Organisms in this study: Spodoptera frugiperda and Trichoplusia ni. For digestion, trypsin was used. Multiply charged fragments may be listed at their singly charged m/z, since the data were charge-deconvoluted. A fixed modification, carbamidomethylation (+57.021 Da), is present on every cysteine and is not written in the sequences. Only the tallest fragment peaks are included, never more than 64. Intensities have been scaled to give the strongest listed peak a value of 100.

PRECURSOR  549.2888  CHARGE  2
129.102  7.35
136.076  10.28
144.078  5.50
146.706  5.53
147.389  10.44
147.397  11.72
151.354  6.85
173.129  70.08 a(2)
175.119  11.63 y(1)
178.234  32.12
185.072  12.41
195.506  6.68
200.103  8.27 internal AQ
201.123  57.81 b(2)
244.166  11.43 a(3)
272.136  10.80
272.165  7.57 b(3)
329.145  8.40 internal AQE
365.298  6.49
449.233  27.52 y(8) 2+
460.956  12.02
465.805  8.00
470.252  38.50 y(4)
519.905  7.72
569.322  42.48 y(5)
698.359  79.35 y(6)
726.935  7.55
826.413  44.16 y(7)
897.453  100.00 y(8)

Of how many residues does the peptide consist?
10 residues in total.

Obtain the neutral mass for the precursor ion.
1096.563 Da [(m/z − 1.00728) × 2].

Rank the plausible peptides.
SLAQEVSHAR
ID confidence: 99%

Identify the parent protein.
WD repeat-containing protein 44 (LOC113496339, A0A7E5VSN2, Trichoplusia ni), residues 578 to 587.

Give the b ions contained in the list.
b2 and b3.